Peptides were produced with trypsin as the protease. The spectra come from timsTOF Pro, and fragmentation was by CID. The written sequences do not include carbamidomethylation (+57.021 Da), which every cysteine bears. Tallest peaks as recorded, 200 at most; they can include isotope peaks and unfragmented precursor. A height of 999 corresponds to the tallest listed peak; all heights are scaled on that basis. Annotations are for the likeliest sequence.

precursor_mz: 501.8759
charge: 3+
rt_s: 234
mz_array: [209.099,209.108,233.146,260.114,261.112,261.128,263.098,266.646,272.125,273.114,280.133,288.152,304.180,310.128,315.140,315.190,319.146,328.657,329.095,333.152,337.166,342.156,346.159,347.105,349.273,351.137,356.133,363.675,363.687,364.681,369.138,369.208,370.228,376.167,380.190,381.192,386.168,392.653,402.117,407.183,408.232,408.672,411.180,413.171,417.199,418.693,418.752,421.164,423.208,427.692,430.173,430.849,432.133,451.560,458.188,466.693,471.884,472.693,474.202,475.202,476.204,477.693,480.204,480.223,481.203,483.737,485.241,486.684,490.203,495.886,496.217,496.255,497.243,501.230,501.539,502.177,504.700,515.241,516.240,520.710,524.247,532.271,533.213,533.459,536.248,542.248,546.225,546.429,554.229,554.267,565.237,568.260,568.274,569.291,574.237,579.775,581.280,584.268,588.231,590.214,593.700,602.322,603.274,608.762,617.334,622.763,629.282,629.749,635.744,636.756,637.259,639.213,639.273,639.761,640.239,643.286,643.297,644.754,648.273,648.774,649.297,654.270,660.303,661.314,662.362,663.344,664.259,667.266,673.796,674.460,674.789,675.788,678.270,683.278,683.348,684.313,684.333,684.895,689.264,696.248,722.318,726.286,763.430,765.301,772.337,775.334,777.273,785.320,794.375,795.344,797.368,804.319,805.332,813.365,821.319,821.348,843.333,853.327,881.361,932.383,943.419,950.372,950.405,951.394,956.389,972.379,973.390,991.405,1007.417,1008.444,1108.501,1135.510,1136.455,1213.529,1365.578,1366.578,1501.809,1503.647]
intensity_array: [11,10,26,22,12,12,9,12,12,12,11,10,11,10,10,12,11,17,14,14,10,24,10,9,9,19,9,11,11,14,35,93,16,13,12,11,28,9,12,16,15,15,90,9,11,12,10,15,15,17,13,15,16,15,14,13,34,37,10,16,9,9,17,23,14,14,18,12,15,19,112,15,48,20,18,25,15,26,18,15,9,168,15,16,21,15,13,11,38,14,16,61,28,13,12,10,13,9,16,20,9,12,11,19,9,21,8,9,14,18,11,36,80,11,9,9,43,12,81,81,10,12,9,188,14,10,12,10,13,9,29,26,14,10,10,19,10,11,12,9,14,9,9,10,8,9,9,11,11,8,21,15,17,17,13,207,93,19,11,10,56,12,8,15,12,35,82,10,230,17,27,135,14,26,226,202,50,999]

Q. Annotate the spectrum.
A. 369.208: y3, 532.271: y4, 661.314: y5, 821.348: y6, 411.180: y6++, 950.405: y7, 1007.417: y8, 1135.510: y9, 568.260: y9++, 648.273: y10++, 209.108: b2, 369.138: b3, 497.243: b4, 554.267: b5, 342.156: b6++, 843.333: b7, 972.379: b8, 636.756: b10++, 515.241: y4-NH3, 643.297: y5-H2O, 804.319: y6-NH3, 932.383: y7-H2O, 466.693: y7-H2O++, 639.273: y10-H2O++, 639.761: y10-NH3++, 674.789: y11-H2O++, 480.204: b4-NH3, 536.248: b5-H2O, 333.152: b6-H2O++, 413.171: b7-H2O++, 477.693: b8-H2O++, 495.886: parent-H2O+++, 496.217: parent-NH3+++, 1503.647: parent, 329.095: GEC-H2O internal, 346.159: CKG internal, 347.105: GEC internal, 417.199: ACKG internal, 475.202: CKGE internal, 590.214: CEYH internal, 476.204: CKGE internal 13C, 516.240: y4-NH3 13C, 637.259: b10++ 13C, 648.774: y10++ 13C

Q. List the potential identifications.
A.
- HACKGECEYHGR 0.99